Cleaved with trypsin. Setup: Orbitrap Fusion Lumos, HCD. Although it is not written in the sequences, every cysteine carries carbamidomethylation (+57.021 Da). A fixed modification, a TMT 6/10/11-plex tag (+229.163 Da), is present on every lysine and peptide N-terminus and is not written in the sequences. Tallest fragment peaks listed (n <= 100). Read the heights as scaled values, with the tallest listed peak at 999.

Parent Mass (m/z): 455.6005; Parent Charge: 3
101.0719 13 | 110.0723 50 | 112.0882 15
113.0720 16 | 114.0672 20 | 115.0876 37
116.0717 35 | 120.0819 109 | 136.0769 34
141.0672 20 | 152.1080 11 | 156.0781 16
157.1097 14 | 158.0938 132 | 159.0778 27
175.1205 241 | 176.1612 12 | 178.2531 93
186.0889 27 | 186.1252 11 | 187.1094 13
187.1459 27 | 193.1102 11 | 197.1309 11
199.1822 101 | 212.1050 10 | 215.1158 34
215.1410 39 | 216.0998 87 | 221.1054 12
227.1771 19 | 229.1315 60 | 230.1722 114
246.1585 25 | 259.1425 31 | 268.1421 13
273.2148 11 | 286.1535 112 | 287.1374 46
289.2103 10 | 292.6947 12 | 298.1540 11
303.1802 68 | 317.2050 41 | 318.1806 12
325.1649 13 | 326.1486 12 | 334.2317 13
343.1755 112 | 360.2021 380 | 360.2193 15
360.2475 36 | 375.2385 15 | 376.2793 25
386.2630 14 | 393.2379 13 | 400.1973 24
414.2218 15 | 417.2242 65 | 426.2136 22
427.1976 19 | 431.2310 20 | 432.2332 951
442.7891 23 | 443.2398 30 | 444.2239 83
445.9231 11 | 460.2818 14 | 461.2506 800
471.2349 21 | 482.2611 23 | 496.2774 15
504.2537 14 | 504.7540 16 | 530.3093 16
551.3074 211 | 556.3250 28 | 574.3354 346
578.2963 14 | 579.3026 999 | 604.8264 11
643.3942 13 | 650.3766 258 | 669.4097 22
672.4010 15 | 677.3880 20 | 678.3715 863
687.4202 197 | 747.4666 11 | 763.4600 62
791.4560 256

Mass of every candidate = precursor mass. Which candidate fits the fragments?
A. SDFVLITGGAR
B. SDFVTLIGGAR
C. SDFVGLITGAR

Choice A (SDFVLITGGAR).

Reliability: 99%
Ion assignments:
112.0882,immonium R-NH3
120.0819,immonium F
141.0672,internal TG-H2O
157.1097,y1-H2O
158.0938,y1-NH3
159.0778,internal TG
175.1205,y1
186.0889,internal GGA
187.1459,internal IT-CO
197.1309,internal IT-H2O
199.1822,internal LI-CO
215.1410,internal IT
216.0998,internal TGG
227.1771,internal LI
229.1315,y2-NH3
230.1722,cleaved tag
246.1585,y2
286.1535,y3-NH3
287.1374,internal TGGA
289.2103,a1
303.1802,y3
317.2050,b1
343.1755,y4-NH3
360.2021,y4
414.2218,b2-H2O
432.2332,b2
443.2398,y5-H2O
444.2239,y5-NH3
461.2506,y5
551.3074,a3
556.3250,y6-H2O
574.3354,y6
579.3026,b3
650.3766,a4
669.4097,y7-H2O
678.3715,b4
687.4202,y7
763.4600,a5
791.4560,b5